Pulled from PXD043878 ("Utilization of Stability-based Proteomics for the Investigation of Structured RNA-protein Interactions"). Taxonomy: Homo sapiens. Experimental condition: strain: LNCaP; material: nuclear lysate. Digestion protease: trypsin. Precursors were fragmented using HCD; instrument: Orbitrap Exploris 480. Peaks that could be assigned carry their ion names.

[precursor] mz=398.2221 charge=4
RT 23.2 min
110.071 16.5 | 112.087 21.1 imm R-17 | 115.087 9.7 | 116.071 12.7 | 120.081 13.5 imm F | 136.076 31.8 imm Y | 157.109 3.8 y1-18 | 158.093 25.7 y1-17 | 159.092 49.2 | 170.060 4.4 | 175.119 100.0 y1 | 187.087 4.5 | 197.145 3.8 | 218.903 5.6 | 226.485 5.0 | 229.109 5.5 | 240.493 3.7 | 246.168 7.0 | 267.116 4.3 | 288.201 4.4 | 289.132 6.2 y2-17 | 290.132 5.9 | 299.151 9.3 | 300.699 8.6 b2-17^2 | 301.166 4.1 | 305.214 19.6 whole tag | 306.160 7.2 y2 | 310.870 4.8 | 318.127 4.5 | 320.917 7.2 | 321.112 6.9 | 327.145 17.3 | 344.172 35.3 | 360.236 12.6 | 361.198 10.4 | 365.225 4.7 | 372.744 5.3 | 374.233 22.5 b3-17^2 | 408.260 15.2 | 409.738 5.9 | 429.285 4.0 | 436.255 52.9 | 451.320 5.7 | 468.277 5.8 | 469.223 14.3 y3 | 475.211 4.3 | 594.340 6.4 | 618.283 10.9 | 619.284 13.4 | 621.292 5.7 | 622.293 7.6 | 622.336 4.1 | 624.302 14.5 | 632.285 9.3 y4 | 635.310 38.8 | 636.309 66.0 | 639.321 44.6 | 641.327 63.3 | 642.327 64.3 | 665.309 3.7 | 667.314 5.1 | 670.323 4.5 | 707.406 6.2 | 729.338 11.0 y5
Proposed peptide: (+304.21)-RRFPPYYMR (99%)
Mods: a TMTpro tag on the N-terminus
Molecular formula: C68[13C]7H113N19[15N]2O15S
Theoretical neutral mass: 1588.8621 Da
Matched intensity: 29%
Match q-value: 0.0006
Protein: Y-box-binding protein 1 (YBX1, P67809)
Position in protein: 191-199
Observed mass: 1588.859 Da
Residues the ladder does not order: R1-P4